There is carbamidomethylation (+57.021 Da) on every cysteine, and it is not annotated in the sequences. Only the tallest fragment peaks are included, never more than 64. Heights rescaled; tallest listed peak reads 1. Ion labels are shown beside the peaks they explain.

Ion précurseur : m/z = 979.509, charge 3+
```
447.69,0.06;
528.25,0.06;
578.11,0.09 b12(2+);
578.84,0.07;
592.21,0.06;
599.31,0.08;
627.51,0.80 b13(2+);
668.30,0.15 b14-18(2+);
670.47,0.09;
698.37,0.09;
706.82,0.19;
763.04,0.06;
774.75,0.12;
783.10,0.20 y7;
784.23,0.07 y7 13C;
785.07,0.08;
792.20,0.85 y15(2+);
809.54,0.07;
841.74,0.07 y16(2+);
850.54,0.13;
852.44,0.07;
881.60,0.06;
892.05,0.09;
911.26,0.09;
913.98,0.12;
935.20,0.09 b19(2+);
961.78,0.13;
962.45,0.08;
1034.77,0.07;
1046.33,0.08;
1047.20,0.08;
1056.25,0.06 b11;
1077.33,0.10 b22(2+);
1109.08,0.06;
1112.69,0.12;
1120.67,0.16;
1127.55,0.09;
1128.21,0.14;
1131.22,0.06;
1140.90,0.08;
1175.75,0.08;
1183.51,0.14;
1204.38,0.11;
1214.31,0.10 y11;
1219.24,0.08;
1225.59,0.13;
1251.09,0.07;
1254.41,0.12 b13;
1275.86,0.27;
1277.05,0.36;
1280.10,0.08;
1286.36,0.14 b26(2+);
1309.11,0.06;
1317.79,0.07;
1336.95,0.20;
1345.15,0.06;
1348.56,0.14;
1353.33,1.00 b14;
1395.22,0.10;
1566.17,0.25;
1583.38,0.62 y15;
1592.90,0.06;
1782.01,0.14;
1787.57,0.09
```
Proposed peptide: QGAIAAGEPM[+15.9949]NVVVPTGNFGNILAAYFAK
Confidence: probable, 90%
Elemental formula: C133H206N34O39S
Matched intensity: 46%
Bond coverage: 8 of 28
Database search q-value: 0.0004
From protein: Threonine synthase (C8U37_11926, A0A2T5IDU3)
Position in protein: 250-278
Organism: Trichococcus patagoniensis
Order not fixed by the main ion series: Q1-N11, P15-N18, G20-I22, L23-Y26, F27-K29

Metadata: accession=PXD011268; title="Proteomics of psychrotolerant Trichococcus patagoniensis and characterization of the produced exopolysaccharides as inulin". The biological material was derived from Trichococcus patagoniensis. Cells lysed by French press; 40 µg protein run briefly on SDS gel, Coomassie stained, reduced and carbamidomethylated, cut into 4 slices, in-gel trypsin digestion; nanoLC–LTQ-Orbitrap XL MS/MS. The protein sample was treated with trypsin for digestion. Fragmented by CID. Expect fragment mass errors of up to 0.5 m/z.